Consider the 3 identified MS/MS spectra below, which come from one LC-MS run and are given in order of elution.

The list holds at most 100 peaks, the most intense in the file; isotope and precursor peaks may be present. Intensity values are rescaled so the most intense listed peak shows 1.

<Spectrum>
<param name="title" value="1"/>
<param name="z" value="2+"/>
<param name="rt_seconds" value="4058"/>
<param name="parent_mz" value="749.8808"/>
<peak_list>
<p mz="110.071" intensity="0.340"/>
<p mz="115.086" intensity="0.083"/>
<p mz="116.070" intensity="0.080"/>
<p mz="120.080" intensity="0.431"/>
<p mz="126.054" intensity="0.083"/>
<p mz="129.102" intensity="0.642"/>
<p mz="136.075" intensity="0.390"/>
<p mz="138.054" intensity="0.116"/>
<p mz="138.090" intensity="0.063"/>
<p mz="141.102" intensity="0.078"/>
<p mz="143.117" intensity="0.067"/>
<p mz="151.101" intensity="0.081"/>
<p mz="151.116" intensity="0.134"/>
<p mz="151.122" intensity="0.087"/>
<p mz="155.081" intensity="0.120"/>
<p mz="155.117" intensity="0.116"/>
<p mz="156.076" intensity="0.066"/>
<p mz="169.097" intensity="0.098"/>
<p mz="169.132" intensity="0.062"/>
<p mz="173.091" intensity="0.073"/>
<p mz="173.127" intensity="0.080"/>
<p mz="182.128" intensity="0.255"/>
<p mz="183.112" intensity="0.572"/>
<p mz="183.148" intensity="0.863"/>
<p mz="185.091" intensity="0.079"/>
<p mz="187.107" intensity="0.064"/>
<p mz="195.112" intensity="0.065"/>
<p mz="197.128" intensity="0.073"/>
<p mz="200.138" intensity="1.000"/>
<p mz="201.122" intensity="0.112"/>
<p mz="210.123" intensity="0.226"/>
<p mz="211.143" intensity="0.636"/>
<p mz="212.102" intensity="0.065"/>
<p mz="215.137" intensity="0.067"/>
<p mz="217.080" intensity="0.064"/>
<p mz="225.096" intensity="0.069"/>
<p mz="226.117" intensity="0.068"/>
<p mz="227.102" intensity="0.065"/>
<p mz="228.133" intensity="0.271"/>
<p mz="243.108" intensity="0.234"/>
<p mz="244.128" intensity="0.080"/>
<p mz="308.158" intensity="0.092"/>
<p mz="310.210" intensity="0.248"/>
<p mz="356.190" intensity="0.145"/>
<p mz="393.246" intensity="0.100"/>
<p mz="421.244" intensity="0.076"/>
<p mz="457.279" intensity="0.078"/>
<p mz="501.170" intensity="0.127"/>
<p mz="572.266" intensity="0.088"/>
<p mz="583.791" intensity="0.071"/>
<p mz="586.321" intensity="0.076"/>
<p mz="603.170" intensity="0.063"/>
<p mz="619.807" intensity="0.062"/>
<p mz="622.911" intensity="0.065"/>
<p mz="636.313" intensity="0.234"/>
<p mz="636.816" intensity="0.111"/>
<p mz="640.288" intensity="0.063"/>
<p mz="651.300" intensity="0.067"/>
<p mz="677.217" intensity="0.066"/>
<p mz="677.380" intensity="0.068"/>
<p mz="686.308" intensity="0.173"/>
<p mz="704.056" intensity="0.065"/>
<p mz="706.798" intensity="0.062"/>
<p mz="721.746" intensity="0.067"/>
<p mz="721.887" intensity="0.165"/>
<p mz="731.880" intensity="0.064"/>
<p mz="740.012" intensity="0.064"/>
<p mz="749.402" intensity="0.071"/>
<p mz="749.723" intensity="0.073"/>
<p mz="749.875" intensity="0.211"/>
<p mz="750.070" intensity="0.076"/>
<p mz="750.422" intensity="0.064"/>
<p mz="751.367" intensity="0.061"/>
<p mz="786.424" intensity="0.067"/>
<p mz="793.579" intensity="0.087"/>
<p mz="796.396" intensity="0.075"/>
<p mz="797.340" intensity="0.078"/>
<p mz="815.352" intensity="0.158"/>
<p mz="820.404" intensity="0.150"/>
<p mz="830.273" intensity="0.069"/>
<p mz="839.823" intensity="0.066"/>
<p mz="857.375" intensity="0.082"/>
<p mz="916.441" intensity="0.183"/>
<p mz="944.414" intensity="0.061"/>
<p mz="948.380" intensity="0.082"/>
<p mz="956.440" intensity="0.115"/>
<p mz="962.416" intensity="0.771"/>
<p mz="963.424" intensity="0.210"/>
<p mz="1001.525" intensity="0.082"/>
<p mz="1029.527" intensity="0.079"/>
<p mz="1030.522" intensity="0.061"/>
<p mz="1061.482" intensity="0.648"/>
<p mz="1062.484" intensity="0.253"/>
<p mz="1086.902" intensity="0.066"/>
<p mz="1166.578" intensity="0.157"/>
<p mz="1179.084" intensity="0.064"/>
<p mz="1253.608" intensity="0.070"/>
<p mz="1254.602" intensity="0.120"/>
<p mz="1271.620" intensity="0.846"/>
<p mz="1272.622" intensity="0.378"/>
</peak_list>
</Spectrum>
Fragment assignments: 243.108 = y2 | 356.190 = y3 | 572.266 = y5 | 686.308 = y6 | 815.352 = y7 | 962.416 = y8 | 1061.482 = y9 | 1271.620 = y11 | 636.313 = y11^2 | 228.133 = b2 | 225.096 = y2-18 | 797.340 = y7-18 | 944.414 = y8-18 | 1253.608 = y11-18 | 1254.602 = y11-17 | 210.123 = b2-18 | 308.158 = b3-17 | 421.244 = b4-17 | 200.138 = a2 | 749.875 = parent^2 | 310.210 = internal VPI | 457.279 = internal PIVF | 586.321 = internal PIVFE | 110.071 = immonium H | 120.080 = immonium F | 636.816 = y11^2 M+1 | 963.424 = y8 M+1 | 1062.484 = y9 M+1 | 1272.622 = y11 M+1
Top hit: QVPIVFENTDLHS
Certainty: firm, 99%

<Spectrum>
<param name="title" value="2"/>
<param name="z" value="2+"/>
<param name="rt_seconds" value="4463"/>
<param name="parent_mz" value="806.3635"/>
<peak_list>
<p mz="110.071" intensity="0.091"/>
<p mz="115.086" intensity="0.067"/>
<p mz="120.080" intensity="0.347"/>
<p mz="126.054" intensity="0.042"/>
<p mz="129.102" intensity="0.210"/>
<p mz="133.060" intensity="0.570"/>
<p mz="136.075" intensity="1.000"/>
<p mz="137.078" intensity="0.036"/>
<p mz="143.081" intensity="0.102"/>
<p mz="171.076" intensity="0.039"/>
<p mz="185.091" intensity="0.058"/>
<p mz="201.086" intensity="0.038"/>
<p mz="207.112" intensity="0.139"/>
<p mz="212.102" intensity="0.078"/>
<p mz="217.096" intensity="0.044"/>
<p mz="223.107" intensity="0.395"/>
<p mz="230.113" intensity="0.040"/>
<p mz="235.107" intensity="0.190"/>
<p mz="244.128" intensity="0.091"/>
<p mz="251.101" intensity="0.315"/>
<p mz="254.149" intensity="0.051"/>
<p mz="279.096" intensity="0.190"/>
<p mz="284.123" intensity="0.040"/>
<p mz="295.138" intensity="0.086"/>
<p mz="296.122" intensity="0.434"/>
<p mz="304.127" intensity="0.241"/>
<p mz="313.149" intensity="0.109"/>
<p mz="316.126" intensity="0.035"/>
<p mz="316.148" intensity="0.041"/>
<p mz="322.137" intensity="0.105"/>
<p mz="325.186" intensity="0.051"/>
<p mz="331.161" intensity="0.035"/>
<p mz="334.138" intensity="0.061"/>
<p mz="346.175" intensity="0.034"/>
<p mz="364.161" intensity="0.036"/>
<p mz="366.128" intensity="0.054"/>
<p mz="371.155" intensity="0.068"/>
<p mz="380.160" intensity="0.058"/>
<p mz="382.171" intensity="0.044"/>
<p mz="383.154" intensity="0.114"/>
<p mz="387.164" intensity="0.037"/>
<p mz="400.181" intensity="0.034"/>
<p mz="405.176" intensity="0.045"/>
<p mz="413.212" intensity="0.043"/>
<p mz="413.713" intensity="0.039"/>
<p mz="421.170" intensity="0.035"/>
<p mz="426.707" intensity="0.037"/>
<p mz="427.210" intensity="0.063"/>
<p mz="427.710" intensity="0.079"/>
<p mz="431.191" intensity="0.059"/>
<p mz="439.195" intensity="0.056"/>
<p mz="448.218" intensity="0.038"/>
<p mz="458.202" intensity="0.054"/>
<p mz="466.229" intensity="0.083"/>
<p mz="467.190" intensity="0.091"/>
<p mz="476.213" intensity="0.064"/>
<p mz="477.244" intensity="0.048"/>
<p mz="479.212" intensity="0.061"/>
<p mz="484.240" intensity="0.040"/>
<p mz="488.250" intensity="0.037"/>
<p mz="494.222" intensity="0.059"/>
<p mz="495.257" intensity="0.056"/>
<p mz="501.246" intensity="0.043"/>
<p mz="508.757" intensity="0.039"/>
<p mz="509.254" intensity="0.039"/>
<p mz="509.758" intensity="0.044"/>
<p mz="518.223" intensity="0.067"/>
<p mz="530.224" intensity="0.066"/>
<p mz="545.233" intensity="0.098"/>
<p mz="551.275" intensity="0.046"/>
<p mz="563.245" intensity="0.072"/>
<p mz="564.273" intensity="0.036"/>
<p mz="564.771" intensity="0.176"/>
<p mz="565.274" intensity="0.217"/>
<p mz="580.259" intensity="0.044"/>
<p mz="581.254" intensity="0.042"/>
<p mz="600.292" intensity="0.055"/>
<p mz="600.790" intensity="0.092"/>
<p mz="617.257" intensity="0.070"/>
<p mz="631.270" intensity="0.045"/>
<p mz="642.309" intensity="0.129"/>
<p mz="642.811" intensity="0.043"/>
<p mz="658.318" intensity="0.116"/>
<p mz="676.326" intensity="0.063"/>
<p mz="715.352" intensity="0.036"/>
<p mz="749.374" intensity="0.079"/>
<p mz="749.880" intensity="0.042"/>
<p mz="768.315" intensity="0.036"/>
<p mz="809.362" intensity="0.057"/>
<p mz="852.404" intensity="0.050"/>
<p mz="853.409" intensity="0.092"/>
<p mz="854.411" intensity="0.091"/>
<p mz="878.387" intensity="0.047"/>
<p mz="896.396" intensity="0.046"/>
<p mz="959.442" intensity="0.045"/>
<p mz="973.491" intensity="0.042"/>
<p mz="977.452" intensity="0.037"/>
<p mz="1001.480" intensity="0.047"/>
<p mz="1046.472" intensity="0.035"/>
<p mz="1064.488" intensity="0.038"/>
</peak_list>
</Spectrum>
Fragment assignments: 133.060 = y1 | 296.122 = y2 | 383.154 = y3 | 530.224 = y4 | 617.257 = y5 | 143.081 = b2 | 230.113 = b3 | 331.161 = b4 | 494.222 = b5 | 581.254 = b6 | 809.362 = b8 | 896.396 = b9 | 279.096 = y2-17 | 366.128 = y3-17 | 212.102 = b3-18 | 313.149 = b4-18 | 476.213 = b5-18 | 563.245 = b6-18 | 676.326 = b7-18 | 878.387 = b9-18 | 977.452 = b10-18 | 1064.488 = b11-18 | 115.086 = a2 | 466.229 = a5 | 207.112 = internal SF-28 | 217.096 = internal SF-18 | 223.107 = internal YS-28 | 235.107 = internal SF | 251.101 = internal YS | 304.127 = internal SFS-18 | 316.148 = internal SID | 322.137 = internal SFS | 479.212 = internal YSID | 120.080 = immonium F | 136.075 = immonium Y | 137.078 = immonium Y M+1
Top hit: AASTYSIDSVSFSYN
Certainty: firm, 99%

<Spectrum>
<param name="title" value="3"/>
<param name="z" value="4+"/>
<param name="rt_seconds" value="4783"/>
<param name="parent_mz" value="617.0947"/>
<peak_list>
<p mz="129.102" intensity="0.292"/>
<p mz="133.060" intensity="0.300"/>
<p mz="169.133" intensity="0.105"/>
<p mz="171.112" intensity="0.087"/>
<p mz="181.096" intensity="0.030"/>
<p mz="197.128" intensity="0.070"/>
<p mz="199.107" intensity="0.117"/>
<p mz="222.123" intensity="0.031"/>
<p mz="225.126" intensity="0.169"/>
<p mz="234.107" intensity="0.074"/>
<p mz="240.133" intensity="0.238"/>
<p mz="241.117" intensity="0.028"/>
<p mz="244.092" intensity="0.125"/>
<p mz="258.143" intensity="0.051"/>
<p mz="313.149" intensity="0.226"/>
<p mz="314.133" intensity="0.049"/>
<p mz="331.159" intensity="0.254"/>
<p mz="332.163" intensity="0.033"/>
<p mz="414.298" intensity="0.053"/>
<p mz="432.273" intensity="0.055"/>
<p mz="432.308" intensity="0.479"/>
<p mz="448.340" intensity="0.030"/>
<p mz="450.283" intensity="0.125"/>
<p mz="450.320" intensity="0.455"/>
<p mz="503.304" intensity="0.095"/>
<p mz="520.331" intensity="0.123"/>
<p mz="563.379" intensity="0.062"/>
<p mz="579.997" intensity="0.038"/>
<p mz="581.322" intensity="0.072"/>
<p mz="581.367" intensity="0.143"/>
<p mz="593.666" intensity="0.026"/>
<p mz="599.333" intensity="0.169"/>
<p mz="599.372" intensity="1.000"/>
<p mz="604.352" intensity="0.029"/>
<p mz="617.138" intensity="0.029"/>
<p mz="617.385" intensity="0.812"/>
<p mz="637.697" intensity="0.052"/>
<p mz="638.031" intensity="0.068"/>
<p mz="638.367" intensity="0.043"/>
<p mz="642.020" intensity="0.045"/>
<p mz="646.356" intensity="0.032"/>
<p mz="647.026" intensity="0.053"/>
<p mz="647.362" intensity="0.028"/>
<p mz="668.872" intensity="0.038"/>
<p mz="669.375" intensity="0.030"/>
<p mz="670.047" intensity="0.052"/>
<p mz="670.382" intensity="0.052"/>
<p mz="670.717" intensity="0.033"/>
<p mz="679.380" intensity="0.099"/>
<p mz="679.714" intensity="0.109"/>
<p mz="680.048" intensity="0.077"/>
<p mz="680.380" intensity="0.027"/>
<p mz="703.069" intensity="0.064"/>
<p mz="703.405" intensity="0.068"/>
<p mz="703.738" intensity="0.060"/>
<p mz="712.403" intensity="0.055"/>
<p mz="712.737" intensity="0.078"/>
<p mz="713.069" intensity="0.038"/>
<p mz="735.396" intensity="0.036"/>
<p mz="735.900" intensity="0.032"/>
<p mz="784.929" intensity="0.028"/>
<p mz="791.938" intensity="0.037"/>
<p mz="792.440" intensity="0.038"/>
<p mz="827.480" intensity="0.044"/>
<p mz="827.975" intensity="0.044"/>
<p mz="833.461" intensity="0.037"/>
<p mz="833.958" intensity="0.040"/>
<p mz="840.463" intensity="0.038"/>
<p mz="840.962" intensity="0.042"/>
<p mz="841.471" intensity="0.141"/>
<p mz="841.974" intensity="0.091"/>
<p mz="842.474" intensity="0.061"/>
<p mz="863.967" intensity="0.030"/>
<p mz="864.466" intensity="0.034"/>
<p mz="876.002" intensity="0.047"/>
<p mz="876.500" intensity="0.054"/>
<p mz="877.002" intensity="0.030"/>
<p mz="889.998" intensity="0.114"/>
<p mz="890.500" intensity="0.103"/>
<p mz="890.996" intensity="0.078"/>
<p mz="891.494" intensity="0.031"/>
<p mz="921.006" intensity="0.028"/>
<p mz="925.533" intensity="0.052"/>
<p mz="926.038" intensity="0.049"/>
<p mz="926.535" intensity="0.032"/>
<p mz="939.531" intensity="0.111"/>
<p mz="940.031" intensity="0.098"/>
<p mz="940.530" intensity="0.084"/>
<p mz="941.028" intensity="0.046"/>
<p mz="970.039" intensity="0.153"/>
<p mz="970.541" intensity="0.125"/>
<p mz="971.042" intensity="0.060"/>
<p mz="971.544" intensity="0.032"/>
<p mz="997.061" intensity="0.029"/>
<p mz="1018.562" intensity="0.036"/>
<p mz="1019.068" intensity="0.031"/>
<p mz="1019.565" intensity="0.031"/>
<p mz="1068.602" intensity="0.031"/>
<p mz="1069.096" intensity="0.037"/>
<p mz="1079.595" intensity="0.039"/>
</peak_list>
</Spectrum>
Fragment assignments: 133.060 = y1 | 234.107 = y2 | 331.159 = y3 | 679.380 = y12^2 | 258.143 = b2 | 604.352 = b10^2 | 668.872 = b11^2 | 863.967 = b14^2 | 970.039 = b16^2 | 647.026 = b16^3 | 1018.562 = b17^2 | 712.403 = b18^3 | 313.149 = y3-18 | 314.133 = y3-17 | 240.133 = b2-18 | 241.117 = b2-17 | 332.163 = y3 M+1 | 647.362 = b16^3 M+1 | 669.375 = b11^2 M+1 | 712.737 = b18^3 M+1 | 713.069 = b18^3 M+2 | 864.466 = b14^2 M+1 | 970.541 = b16^2 M+1 | 971.042 = b16^2 M+2 | 971.544 = b16^2 M+3 | 1019.068 = b17^2 M+1 | 1019.565 = b17^2 M+2
Top hit: KEPGLQIWRVEKFDLVPVPTN
Certainty: firm, 99%

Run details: This sample is of Homo sapiens origin. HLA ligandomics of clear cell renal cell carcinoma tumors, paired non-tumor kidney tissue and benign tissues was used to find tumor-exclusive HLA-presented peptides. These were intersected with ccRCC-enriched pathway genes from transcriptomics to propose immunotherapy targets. Experimental condition: material: tumor tissue; clinical group: clear cell renal cell carcinoma; extract: HLA class II peptides (Tü39 and L243 immunoprecipitation). Sample preparation did not include digestion with a protease. Measured on LTQ Orbitrap (HCD).